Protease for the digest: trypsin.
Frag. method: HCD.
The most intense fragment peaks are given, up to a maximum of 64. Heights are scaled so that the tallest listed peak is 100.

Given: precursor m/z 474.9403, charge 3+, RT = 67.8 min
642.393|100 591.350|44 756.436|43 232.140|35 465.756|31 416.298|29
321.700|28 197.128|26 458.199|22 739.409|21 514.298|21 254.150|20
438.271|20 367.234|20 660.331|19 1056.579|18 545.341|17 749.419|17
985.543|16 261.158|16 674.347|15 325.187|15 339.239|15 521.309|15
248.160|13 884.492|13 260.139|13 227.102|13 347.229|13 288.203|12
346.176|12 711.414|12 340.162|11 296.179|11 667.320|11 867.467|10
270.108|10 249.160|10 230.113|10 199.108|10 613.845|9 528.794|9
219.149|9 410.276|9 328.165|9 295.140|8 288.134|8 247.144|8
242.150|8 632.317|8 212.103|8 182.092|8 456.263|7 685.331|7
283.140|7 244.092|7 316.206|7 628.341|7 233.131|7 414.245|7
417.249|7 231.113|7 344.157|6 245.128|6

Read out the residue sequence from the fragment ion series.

The precursor ion (m/z 474.9403, charge 3+) has a neutral mass of 1421.799 Da.

The y ions, taken from the C-terminus, build up from water plus a proton (19.018):
y ion 416.298: +397.280 = a gap, left open
y ion 545.341: +129.043 = E
y ion 642.393: +97.052 = P
y ion 756.436: +114.043 = N
y ion 884.492: +128.056 = Q
y ion 985.543: +101.051 = T
y ion 1056.579: +71.036 = A
Remainder from the last y ion to MH+: 366.23 = a gap, left open

b ladder from the N-terminus, baseline proton = 1.007:
b2 197.128: +196.121 = tentatively P + V, order unknown
b3 254.150: +57.022 = G
b4 367.234: +113.084 = L/I
b5 438.271: +71.037 = A

From these steps alone: <gap 196.121>GLATQNPE<gap 397.280>. L = Leu or Ile.

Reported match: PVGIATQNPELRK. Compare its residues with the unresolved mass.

PV accounts for the 196.121 gap (calc. 196.121).
LRK accounts for the 397.280 gap (calc. 397.280).
Its calculated mass is 1421.799 Da, and the precursor gives 1421.799.

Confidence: 99%
Assignments: 197.128 [b2+] | 199.108 [internal PE-CO] | 212.103 [internal NP] | 227.102 [internal PE] | 230.113 [internal TQ] | 242.150 [internal GIA] | 254.150 [b3+] | 321.700 [y5++] | 339.239 [a4+] | 340.162 [internal QNP] | 344.157 [internal TQN] | 367.234 [b4+] | 410.276 [a5+] | 416.298 [y3+] | 438.271 [b5+] | 521.309 [b6-H2O+] | 528.794 [y9++] | 545.341 [y4+] | 613.845 [y11++] | 642.393 [y5+] | 739.409 [y6-NH3+] | 756.436 [y6+] | 867.467 [y7-NH3+] | 884.492 [y7+] | 985.543 [y8+] | 1056.579 [y9+]